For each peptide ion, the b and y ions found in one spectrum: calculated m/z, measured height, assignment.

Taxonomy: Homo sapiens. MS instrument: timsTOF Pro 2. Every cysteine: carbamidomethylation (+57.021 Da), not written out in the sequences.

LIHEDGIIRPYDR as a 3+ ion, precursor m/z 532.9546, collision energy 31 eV
290.146	32.06 (y2),
495.280	70.17 (y8^2+),
524.301	52.49 (b9^2+),
550.262	33.69 (y4),
552.793	28.74 (y9^2+),
617.315	33.15 (y10^2+),
654.359	21.00 (b11^2+),
665.325	69.04 (b6),
685.844	100.00 (y11^2+),
742.386	44.75 (y12^2+),
778.409	55.81 (b7),
891.493	24.30 (b8),
989.553	21.55 (y8)

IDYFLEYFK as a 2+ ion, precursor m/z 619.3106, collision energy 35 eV
457.245	76.90 (y3),
586.287	94.87 (y4),
652.334	47.44 (b5),
699.371	100.00 (y5),
846.440	85.89 (y6),
1009.503	34.62 (y7),
1124.530	73.10 (y8)

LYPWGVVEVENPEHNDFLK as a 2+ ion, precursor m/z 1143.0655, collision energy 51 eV
560.287	70.90 (b4),
636.335	100.00 (y5),
716.377	82.28 (b6),
773.394	68.36 (y6),
944.488	86.08 (b8),
999.489	73.44 (y8),
1242.575	46.83 (y10)

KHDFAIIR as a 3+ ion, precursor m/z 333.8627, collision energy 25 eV
288.203	93.80 (y2),
381.188	100.00 (b3),
401.287	84.13 (y3),
472.324	77.93 (y4),
528.257	89.65 (b4),
599.294	64.16 (b5),
734.420	29.66 (y6)

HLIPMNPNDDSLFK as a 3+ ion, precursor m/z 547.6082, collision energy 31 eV
251.150	47.80 (b2),
294.181	19.30 (y2),
364.234	48.68 (b3),
407.265	27.20 (y3),
461.287	29.39 (b4),
468.227	100.00 (y8^2+),
494.297	23.24 (y4),
516.750	50.00 (b9^2+),
592.328	52.20 (b5),
609.324	25.88 (y5),
695.837	47.80 (y12^2+),
706.370	33.76 (b6),
724.351	22.80 (y6),
803.423	21.06 (b7),
838.394	10.53 (y7),
935.447	73.24 (y8),
1049.490	20.18 (y9),
1390.667	4.82 (y12)

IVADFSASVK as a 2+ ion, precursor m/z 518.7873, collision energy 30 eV
284.197	66.16 (b3),
333.213	53.86 (y3),
491.282	39.99 (y5),
638.351	74.61 (y6),
753.378	25.39 (y7),
824.415	100.00 (y8),
923.483	56.15 (y9)

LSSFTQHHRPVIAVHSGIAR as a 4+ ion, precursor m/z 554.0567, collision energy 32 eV
288.155	52.49 (b3),
320.680	65.82 (y6^2+),
416.262	100.00 (y4),
503.294	62.50 (y5),
640.353	52.49 (y6),
739.421	40.84 (y7),
810.458	52.49 (y8),
839.474	60.84 (y15^2+),
923.542	35.01 (y9),
1119.663	77.49 (y11)

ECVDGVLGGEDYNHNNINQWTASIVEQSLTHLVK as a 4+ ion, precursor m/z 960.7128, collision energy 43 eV
290.081	79.35 (b2),
389.149	46.02 (b3),
496.324	37.30 (y4),
504.176	59.52 (b4),
527.798	85.69 (y9^2+),
561.197	65.87 (b5),
577.332	77.78 (y10^2+),
597.372	50.78 (y5),
633.874	39.67 (y11^2+),
660.266	94.43 (b6),
677.390	51.61 (y12^2+),
710.456	42.85 (y6),
712.909	74.61 (y13^2+),
763.433	86.52 (y14^2+),
773.317	57.96 (b14^2+),
773.350	45.24 (b7),
797.488	40.48 (y7),
830.339	48.41 (b15^2+),
830.371	73.00 (b8),
856.473	69.82 (y15^2+),
887.360	25.39 (b16^2+),
887.393	7.14 (b9),
920.502	34.91 (y16^2+),
925.547	67.48 (y8),
943.902	64.31 (b17^2+),
977.523	81.74 (y17^2+),
1034.065	29.37 (y18^2+),
1054.589	69.04 (y9),
1064.953	48.41 (b19^2+),
1091.087	69.82 (y19^2+),
1153.658	42.85 (y10),
1208.517	7.93 (b21^2+),
1216.638	57.96 (y21^2+),
1266.742	69.04 (y11),
1273.659	100.00 (y22^2+),
1294.526	19.84 (b12),
1353.774	54.79 (y12),
1408.568	44.43 (b13),
1412.704	46.02 (y24^2+),
1424.811	50.00 (y13),
1505.736	77.00 (y26^2+),
1525.858	36.50 (y14)

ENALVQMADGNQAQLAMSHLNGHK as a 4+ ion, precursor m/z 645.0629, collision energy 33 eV
244.093	29.52 (b2),
284.172	35.25 (y2),
315.130	54.10 (b3),
341.193	22.13 (y3),
428.214	100.00 (b4),
455.236	57.76 (y4),
462.229	57.37 (y8^2+),
497.748	97.95 (y9^2+),
527.282	34.01 (b5),
554.290	60.25 (y10^2+),
568.320	21.72 (y5),
618.319	51.22 (y11^2+),
653.838	78.71 (y12^2+),
655.341	64.75 (b6),
705.379	35.64 (y6),
717.867	38.11 (y13^2+),
774.889	33.20 (y14^2+),
786.381	44.68 (b7),
792.411	78.27 (y7),
803.399	42.63 (y15^2+),
857.419	3.69 (b8),
860.913	59.81 (y16^2+),
896.431	49.58 (y17^2+),
923.452	65.58 (y8),
961.952	38.94 (y18^2+),
972.445	16.81 (b9),
994.489	56.98 (y9),
1005.462	25.42 (b19^2+),
1029.467	22.95 (b10),
1075.515	22.95 (y20^2+),
1107.573	32.79 (y10),
1235.631	47.53 (y11),
1306.668	43.43 (y12),
1434.727	25.83 (y13)

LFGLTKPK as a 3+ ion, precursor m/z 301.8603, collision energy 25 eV
244.166	66.89 (y2),
372.261	100.00 (y3),
473.308	36.94 (y4),
586.392	50.34 (y5),
643.414	80.91 (y6)

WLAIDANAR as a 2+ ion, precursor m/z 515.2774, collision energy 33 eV
300.171	13.93 (b2),
360.199	19.40 (y3),
371.208	16.25 (b3),
431.236	18.58 (y4),
484.292	16.75 (b4),
546.263	47.27 (y5),
659.347	41.63 (y6),
730.384	100.00 (y7),
784.399	11.44 (b7),
843.468	47.09 (y8)

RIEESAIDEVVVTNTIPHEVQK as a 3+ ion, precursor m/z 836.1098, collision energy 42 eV
369.201	24.73 (y6^2+),
374.240	24.19 (y3),
400.219	30.64 (b7^2+),
425.743	24.19 (y7^2+),
476.267	32.52 (y8^2+),
522.254	23.39 (b9^2+),
528.278	18.54 (b4),
533.288	50.29 (y9^2+),
571.788	25.54 (b10^2+),
583.812	30.91 (y10^2+),
615.310	8.60 (b5),
621.322	67.48 (b11^2+),
633.346	25.00 (y11^2+),
640.341	24.19 (y5),
670.856	18.82 (b12^2+),
682.880	24.46 (y12^2+),
686.347	33.59 (b6),
721.380	16.13 (b13^2+),
732.414	26.07 (y13^2+),
737.394	100.00 (y6),
778.402	18.54 (b14^2+),
796.936	21.78 (y14^2+),
799.431	18.27 (b7),
828.926	55.37 (b15^2+),
850.478	27.42 (y7),
914.458	22.58 (b8),
951.526	5.91 (y8),
990.026	28.76 (y18^2+),
1043.500	57.52 (b9),
1065.569	13.17 (y9),
1067.045	20.70 (b19^2+),
1116.579	11.29 (b20^2+),
1142.569	33.86 (b10),
1166.616	27.69 (y10),
1180.608	5.65 (b21^2+),
1241.637	16.66 (b11),
1265.685	21.51 (y11),
1340.706	2.69 (b12),
1364.753	12.37 (y12)

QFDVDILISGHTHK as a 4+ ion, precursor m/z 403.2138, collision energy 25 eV
284.172	38.38 (y2),
333.670	36.84 (y6^2+),
385.219	28.49 (y3),
390.212	28.78 (y7^2+),
391.161	4.03 (b3),
446.754	30.96 (y8^2+),
490.230	26.93 (b4),
522.278	3.10 (y4),
579.300	21.98 (y5),
605.257	31.57 (b5),
666.332	100.00 (y6),
718.341	19.51 (b6),
779.416	16.72 (y7),
892.500	30.35 (y8)

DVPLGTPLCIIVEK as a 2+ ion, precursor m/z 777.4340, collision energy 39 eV
276.155	46.22 (y2),
312.155	100.00 (b3),
375.224	59.86 (y3),
425.239	34.84 (b4),
482.261	68.95 (b5),
488.308	53.81 (y4),
583.309	56.84 (b6),
761.423	75.78 (y6),
874.507	70.46 (y7),
971.559	95.46 (y8),
1066.560	15.15 (b10),
1072.607	49.24 (y9),
1129.629	31.05 (y10),
1179.644	37.89 (b11),
1242.713	54.54 (y11),
1339.765	79.54 (y12),
1438.834	6.82 (y13)